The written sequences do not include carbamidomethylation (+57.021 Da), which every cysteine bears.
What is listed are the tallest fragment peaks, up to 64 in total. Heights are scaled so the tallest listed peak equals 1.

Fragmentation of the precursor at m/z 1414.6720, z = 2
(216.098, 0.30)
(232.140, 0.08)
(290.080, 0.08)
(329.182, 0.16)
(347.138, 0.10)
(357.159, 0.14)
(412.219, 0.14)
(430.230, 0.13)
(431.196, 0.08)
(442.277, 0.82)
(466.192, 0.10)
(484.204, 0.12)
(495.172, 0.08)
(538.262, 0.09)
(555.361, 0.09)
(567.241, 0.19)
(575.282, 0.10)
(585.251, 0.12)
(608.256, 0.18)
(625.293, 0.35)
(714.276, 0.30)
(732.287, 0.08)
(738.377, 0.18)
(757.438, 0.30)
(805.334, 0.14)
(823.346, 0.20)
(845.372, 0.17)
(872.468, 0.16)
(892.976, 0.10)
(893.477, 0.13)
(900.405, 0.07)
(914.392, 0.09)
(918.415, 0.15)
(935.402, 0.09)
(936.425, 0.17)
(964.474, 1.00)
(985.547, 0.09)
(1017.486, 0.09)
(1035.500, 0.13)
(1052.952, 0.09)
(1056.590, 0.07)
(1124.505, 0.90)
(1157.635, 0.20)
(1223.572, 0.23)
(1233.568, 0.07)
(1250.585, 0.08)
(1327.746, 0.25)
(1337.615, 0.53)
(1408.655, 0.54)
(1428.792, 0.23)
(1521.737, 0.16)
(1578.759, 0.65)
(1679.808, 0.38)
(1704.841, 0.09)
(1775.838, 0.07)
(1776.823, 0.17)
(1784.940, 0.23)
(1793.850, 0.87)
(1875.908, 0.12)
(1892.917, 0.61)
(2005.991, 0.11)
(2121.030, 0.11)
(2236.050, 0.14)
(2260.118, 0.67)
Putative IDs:
* SQLTYDDIVNTGLANVCPEISS[Formyl]FTR (prob. 50%)
* SQLTYDDIVNTGLANVCPEISSFT[Formyl]R (prob. 35%)
* none of these (prob. 15%)
Source protein: Photosystem II extrinsic protein O (psbO, P10549)
Protein positions: 32-56
Measured neutral mass: 2827.329 Da
Annotated peaks (top candidate):
y4	538.262
y5	625.293
y6	738.377
y8	964.474
y9	1124.505
y10	1223.572
y11	1337.615
y12	1408.655
y13	1521.737
y14	1578.759
y15	1679.808
y16	1793.850
y17	1892.917
y18	2005.991
y19	2121.030
y20	2236.050
b2	216.098
b3	329.182
b4	430.230
b7	823.346
b8	936.425
b9	1035.500
b11	1250.585
b16	1704.841
y16-H2O	1775.838
y16-NH3	1776.823
b4-H2O	412.219
b5-H2O	575.282
b7-H2O	805.334
b8-H2O	918.415
b9-H2O	1017.486
b11-NH3	1233.568
internal-VCP	357.159
internal-TYDD	495.172

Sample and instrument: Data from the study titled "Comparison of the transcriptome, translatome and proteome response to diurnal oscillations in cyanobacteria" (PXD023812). The sample was taken from Synechocystis sp. PCC 6803 substr. GT-I. Recorded for this sample: strain: PCC 6803 substrain GT-I; material: cells; medium: BG-11; setting: turbidostat photobioreactor, artificial day-night light regime, 7% CO2. Protease used: trypsin. MS instrument: Q Exactive HF | fragmentation: HCD.